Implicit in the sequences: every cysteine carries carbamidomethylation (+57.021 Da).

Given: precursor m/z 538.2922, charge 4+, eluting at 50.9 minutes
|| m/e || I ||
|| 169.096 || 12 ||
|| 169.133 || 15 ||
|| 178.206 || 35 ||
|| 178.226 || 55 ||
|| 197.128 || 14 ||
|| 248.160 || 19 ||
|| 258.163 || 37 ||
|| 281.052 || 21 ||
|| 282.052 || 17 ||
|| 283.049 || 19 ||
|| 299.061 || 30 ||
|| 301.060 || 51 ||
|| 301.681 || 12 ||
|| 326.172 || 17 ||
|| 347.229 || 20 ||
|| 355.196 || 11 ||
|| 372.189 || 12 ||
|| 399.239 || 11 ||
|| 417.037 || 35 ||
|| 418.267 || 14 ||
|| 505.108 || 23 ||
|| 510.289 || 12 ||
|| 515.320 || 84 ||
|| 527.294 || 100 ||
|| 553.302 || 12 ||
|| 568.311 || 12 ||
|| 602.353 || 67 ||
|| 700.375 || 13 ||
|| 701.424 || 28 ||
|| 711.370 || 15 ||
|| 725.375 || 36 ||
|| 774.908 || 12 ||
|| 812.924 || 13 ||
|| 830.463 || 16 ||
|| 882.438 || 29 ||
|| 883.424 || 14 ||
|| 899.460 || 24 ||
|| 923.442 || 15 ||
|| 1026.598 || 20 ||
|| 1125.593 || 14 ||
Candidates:
1. ERIQPEEK[+114.0429]PVEVSPAVTK	near certain, 99%
Mods: a diglycine remnant of ubiquitin on K8
Formula: C93H156N26O32
Explained intensity: 59%
Bond coverage: 11 of 17
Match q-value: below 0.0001
Stretches of unproven order: E1-I3, P5-E7, P9-V10, T17-K18
Peak labels:
| m/z | ion |
|---|---|
| 248.160 | y2 +TK |
| 347.229 | y3 +V |
| 418.267 | y4 +A |
| 515.320 | y5 +P |
| 258.163 | y5^2+ |
| 602.353 | y6 +S |
| 301.681 | y6^2+ |
| 701.424 | y7 +V |
| 830.463 | y8 +E |
| 1026.598 | y10 +PV |
| 399.239 | b3 +ERI |
| 527.294 | b4 +Q |
| 882.438 | b7 +PEE |
| 725.375 | b11^2+ |
| 774.908 | b12^2+ +V |
| 169.096 | PA internal |
| 169.133 | PV-28 internal |
| 197.128 | PV internal |
| 326.172 | PVE internal |
| 355.196 | VSPA internal |
| 372.189 | EK[+114.0429] internal |
| 568.311 | EK[+114.0429]PV internal |

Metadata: This one is from Homo sapiens. Recorded for this sample: strain: HEK293T; material: cells; genotype: mysterin RZ finger mutant (H4509A) overexpression; extract: K-ε-GG ubiquitin remnant peptide enrichment. Proteins were digested with trypsin. MS/MS on Orbitrap Fusion Lumos, fragmentation by HCD.